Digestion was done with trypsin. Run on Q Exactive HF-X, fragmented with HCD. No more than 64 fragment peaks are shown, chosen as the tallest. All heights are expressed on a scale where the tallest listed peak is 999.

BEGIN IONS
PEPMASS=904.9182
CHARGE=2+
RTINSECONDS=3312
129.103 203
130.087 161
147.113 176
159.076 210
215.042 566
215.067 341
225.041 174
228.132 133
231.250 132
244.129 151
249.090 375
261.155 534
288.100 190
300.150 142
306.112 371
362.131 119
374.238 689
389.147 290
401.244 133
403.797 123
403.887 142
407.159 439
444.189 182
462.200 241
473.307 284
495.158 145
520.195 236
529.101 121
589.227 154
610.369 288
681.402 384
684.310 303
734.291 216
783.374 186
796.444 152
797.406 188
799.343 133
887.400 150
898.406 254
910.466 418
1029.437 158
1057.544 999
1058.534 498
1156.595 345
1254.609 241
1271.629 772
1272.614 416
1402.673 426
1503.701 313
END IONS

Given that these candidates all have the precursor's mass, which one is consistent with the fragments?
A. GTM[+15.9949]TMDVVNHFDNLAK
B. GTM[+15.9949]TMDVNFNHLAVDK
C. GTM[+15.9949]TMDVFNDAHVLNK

(C)
Matching the b and y ions to the spectrum gives 9 for A, 10 for B and 14 for C.

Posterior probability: 99%
Identified fragments: 129.103 y1-H2O | 130.087 y1-NH3 | 147.113 y1 | 159.076 b2 | 228.132 LN internal | 244.129 y2-NH3 | 249.090 TM[+15.9949] internal | 261.155 y2 | 288.100 b3-H2O | 306.112 b3 | 374.238 y3 | 389.147 b4-H2O | 407.159 b4 | 473.307 y4 | 495.158 M[+15.9949]TMD internal | 520.195 b5-H2O | 589.227 b6-CH4SO | 610.369 y5 | 681.402 y6 | 734.291 b7-H2O | 910.466 y8 | 1057.544 y9 | 1156.595 y10 | 1254.609 y11-NH3 | 1271.629 y11 | 1402.673 y12